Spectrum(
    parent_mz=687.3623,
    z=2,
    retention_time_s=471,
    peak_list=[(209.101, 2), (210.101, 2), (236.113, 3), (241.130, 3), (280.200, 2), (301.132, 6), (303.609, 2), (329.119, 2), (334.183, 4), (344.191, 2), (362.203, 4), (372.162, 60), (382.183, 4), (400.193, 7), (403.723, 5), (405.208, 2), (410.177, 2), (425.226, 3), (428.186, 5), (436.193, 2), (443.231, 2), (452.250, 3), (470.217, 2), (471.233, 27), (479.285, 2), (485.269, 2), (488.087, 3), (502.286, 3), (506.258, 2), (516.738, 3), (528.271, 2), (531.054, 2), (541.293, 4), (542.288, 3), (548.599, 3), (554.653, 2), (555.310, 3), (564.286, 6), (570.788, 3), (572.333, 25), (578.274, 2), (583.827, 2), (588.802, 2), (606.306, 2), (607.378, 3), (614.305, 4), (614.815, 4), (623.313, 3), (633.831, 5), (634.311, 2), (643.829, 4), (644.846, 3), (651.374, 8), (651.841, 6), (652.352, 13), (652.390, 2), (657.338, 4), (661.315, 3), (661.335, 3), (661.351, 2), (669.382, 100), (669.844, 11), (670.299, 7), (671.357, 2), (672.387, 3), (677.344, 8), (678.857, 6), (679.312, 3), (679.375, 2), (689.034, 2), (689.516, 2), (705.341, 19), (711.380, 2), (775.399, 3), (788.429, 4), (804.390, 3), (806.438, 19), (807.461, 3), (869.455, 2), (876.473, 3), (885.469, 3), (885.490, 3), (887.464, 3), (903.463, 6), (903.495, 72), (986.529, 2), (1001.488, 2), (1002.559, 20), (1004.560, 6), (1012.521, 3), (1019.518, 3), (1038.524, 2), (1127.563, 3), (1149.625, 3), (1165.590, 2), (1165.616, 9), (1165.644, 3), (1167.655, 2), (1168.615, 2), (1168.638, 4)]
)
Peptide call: AHYVPHPPINTK
Estimated confidence: 99%
Modifications: none | Molecular formula: C64H96N18O16 | Calculated mass: 1372.7252 Da | Precursor error: -11.0 ppm | Intensity explained: 66% | Bonds covered: 9 of 11 | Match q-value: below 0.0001 | Precursor neutral mass: 1372.710 Da | Order not shown by the fragments: P8-I9, N10-T11
Annotation:
m/z 669.382: y6
m/z 903.495: y8
m/z 372.162: b3
m/z 471.233: b4
m/z 572.333: y5
m/z 1002.559: y9
m/z 705.341: b6
m/z 806.438: y7
m/z 652.352: y6-NH3
m/z 1165.616: y10
m/z 677.344: a6
m/z 651.374: y6-H2O
m/z 400.193: HYV internal
m/z 651.841: y11(2+)
m/z 678.857: precursor-NH3(2+)
m/z 403.723: y7(2+)
m/z 334.183: VPH internal
m/z 362.203: y3
m/z 788.429: y7-H2O
m/z 614.305: b11(2+)
m/z 555.310: y5-NH3
m/z 1012.521: b9
m/z 885.490: y8-H2O
m/z 452.250: y8(2+)
m/z 443.231: a4
m/z 344.191: y3-H2O
m/z 209.101: b2

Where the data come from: Conditions of this sample: organism: Macaca fascicularis; material: sperm. Proteins were cut into peptides with trypsin. Mass spectrometer used: timsTOF Pro.